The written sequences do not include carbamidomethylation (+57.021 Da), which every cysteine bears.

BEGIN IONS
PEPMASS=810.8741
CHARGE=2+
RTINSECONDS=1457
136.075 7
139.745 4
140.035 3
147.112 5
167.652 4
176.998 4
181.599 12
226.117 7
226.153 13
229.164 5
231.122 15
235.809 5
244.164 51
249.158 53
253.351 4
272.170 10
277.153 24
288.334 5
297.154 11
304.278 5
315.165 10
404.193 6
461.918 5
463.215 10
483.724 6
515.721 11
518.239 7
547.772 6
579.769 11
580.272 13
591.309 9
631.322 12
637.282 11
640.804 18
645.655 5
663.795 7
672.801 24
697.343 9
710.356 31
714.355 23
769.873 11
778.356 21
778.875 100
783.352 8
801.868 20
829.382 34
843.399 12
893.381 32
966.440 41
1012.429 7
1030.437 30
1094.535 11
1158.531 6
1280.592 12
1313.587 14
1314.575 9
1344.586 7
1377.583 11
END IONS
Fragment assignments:
y1	147.112
y2	244.164
y3	404.193
y5	518.239
y6	631.322
y7	778.356
y8	893.381
y9	1030.437
y9²⁺	515.721
y10	1158.531
y10²⁺	579.769
y11²⁺	637.282
y12	1344.586
y12²⁺	672.801
b2	277.153
b4	463.215
b5	591.309
b7	843.399
b12	1377.583
y2-H2O	226.153
y7-CH4SO	714.355
y8-CH4SO	829.382
y9-CH4SO	966.440
y9-CH4SO²⁺	483.724
y10-CH4SO	1094.535
y10-CH4SO²⁺	547.772
y12-CH4SO	1280.592
y12-CH4SO²⁺	640.804
y12-H2O²⁺	663.795
b6-H2O	710.356
b12-CH4SO	1313.587
a2	249.158
precursor-CH4SO²⁺	778.875
precursor-H2O²⁺	801.868
int ADK	315.165
imm Y	136.075
y10²⁺ 13C	580.272
Call: YIADKHN(deam)M(ox)LGGCPK, confident, 99%
PTMs: deamidation on N7 and oxidation on M8
Elemental formula: C69H109N19O22S2
Theoretical neutral mass: 1619.7436 Da
Error: -6.1 ppm
Bonds covered: 11 of 13
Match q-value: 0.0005
Stretches of unproven order: Y1-I2

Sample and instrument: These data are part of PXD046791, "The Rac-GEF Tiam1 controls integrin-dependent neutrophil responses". The sample comes from Mus musculus. Sample conditions: material: neutrophils; treatment: fMLP; bait GST-Rac1-G15A; extract: GST-Rac1-G15A pull-down, high-pH reversed-phase fractions. The protease here was trypsin. MS instrument: Orbitrap Fusion Lumos | fragmentation: HCD.